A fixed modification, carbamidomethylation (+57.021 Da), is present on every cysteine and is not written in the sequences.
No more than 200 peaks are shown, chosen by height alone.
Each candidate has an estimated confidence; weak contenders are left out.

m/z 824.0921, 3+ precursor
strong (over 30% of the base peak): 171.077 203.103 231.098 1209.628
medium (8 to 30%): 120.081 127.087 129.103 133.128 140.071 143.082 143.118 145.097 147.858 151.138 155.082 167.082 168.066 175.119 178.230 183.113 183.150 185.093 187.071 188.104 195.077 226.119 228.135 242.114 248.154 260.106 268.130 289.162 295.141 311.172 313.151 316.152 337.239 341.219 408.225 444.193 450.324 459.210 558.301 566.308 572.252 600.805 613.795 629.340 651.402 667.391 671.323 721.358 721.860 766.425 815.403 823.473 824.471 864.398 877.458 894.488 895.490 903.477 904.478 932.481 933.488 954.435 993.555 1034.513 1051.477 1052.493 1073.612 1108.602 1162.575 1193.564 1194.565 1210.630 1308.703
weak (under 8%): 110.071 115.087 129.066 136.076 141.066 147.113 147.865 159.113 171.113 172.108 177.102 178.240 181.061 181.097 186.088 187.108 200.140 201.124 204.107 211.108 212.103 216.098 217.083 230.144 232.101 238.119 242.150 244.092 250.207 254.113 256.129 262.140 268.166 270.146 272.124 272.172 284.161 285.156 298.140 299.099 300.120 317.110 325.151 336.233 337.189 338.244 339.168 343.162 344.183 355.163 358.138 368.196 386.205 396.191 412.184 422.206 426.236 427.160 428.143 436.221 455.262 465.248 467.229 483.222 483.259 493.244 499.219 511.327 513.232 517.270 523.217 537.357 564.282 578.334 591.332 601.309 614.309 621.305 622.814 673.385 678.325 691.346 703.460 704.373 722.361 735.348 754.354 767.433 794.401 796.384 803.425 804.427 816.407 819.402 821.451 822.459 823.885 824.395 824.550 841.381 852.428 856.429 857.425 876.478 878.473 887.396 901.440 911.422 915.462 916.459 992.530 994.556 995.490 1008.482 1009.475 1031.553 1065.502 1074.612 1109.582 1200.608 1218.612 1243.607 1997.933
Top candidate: TEIDK[+4.0251]PSQMQVTDVQDNSISVK[+4.0251] (prob. 99%)
Mods: a SILAC label on K5 and a SILAC label on K22
Calculated mass: 2469.2508 Da
Mass error: +1.5 ppm
Share of listed intensity explained: 32%
Bonds covered: 17 of 21
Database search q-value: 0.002
Organism: Homo sapiens
Neutral mass: 2469.254 Da
Stretches of unproven order: T1-E2, P6-Q8, T12-D13
Labelled peaks:
- y1, 151.138
- y2, 250.207
- y3, 337.239
- y4, 450.324
- y5, 537.357
- y6, 651.402
- y7, 766.425
- y8, 894.488
- y9, 993.555
- y11, 1209.628
- y12, 1308.703
- b2, 231.098
- b3, 344.183
- b4, 459.210
- b5, 591.332
- b8, 903.477
- b9, 1034.513
- b10, 1162.575
- y1-H2O, 133.128
- y8-H2O, 876.478
- y8-NH3, 877.458
- b11-NH3++, 622.814
- b16-H2O++, 901.440
- a2, 203.103
- internal PSQ-H2O, 295.141
- internal VTD-H2O, 298.140
- internal DNS-H2O, 299.099
- internal PSQ, 313.151
- internal VTD, 316.152
- internal DNS, 317.110
- internal DVQ, 343.162
- internal QDN, 358.138
- internal PSQM, 444.193
- internal PSQMQ, 572.252
- internal PSQMQV, 671.323
- a2 isotope, 204.107
- b2 isotope, 232.101
- y3 isotope, 338.244
- y7 isotope, 767.433
- y8 isotope, 895.490
- b8 isotope, 904.478
- y9 isotope, 994.556
- y11 isotope, 1210.630

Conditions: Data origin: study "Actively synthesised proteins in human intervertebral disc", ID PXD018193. Sample species: Homo sapiens. Experimental condition: material: nucleus pulposus; clinical group: adolescent idiopathic scoliosis (young, non-degenerated); treatment: ex vivo explant culture with heavy arginine and lysine in hypoxia (1% oxygen); time: 7 days; medium: arginine- and lysine-free alpha-MEM with 10% dialysed FBS, Arg6 and Lys4. Digested with trypsin. Spectra were acquired by HCD fragmentation; the instrument was Orbitrap Fusion Lumos.